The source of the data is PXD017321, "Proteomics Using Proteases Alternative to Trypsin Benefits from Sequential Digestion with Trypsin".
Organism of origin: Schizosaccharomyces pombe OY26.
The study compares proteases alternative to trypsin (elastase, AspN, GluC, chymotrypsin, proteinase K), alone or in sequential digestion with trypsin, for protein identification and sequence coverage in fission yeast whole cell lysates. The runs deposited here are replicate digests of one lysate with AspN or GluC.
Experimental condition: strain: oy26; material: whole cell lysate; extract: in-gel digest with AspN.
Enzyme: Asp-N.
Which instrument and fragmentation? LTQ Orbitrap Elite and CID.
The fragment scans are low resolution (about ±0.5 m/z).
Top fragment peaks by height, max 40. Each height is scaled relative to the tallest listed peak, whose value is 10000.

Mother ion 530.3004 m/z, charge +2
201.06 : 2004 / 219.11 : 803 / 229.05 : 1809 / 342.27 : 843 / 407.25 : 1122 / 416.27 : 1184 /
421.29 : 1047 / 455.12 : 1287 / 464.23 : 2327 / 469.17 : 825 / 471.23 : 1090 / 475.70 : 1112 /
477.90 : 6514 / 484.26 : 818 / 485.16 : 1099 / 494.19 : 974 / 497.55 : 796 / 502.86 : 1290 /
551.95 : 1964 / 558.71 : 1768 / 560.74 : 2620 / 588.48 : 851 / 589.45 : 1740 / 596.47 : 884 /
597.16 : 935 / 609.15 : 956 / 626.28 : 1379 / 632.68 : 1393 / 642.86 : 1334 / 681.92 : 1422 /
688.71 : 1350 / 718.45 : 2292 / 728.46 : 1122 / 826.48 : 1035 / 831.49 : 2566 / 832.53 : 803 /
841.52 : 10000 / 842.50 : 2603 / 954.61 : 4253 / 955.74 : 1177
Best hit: DLLEKEIIS (prob. 99%)
Mods: none; Calculated monoisotopic mass: 1058.5859 Da; Precursor mass error: +0.3 ppm; Cleavages seen: 6 of 8; Observed mass: 1058.586 Da; Stretches of unproven order: D1-L2, K5-E6
Peak labels: 841.52 b7 | 477.90 b8++ | 954.61 b8 | 842.50 b7 isotope | 831.49 y7 | 718.45 y6 | 229.05 b2 | 589.45 y5 | 416.27 y7++ | 955.74 b8 isotope | 728.46 b6 | 471.23 b4 | 421.29 b7++ | 342.27 b3 | 832.53 y7 isotope | 219.11 y2